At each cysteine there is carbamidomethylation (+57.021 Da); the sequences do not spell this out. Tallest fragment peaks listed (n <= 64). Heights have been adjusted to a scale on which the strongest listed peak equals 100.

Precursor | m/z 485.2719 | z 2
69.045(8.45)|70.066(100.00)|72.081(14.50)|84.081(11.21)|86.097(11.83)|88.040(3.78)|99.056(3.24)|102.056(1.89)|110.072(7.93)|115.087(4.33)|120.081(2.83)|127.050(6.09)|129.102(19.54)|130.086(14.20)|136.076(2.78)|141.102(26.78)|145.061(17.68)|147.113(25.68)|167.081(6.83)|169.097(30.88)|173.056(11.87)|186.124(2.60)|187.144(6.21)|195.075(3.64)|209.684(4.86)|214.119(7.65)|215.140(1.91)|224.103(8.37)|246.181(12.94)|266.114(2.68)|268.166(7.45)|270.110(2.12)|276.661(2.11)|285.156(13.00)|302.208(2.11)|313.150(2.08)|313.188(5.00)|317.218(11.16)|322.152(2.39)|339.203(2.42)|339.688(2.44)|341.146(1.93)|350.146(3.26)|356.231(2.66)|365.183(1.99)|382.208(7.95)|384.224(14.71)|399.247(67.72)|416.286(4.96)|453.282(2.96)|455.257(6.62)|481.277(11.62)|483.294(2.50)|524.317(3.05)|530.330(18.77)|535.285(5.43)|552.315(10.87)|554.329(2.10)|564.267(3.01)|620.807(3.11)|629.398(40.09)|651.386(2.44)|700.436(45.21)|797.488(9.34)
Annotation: 70.07 [P immonium]; 72.08 [V immonium]; 84.08 [K-NH3 immonium]; 129.10 [y1-H2O]; 130.09 [y1-NH3]; 141.10 [internal PA-CO]; 145.06 [a2]; 147.11 [y1]; 169.10 [internal PA]; 173.06 [b2]; 186.12 [internal VN-CO]; 214.12 [internal VN]; 246.18 [y2]; 268.17 [internal PAV]; 270.11 [b3]; 285.16 [internal AVN]; 313.15 [a4]; 313.19 [internal VNV]; 317.22 [y3]; 341.15 [b4]; 382.21 [internal PAVN]; 384.22 [internal AVNV]; 399.25 [y8^2+]; 416.29 [y4]; 481.28 [internal PAVNV]; 530.33 [y5]; 552.32 [internal PAVNVA]; 629.40 [y6]; 700.44 [y7]; 797.49 [y8]
Interpretation: GS[Formyl]PAVNVAVK 0.55 / [Formyl]-GSPAVNVAVK 0.35
The site of the modification is ambiguous.
Observed mass: 968.529 Da

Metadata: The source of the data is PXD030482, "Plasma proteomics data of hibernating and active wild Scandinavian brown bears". The sample analysed here came from Ursus arctos arctos. Conditions of this sample: material: blood plasma (EDTA); extract: 50K MWCO filter permeate. Protein cleavage by trypsin. Acquired on Q Exactive HF with HCD.